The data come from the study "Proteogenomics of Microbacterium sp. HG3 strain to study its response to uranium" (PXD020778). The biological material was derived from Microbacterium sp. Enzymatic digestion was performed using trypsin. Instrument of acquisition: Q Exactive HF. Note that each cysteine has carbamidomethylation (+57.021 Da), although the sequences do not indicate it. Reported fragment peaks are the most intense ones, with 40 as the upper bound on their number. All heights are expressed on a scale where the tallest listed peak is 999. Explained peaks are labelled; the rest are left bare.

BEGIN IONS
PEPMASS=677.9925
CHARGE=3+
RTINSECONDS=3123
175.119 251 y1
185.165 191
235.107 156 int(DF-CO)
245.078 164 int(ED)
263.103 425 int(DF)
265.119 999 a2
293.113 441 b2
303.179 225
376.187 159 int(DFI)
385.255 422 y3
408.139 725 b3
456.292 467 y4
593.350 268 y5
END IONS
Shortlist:
1) YEDFIVEDYQHHAPIR, fairly confident
Elemental formula: C93H130N24O28
Theoretical neutral mass: 2030.9486 Da
Measured neutral mass: 2030.956 Da
Residues the ladder does not order: Y1-E2, F4-H11, P14-I15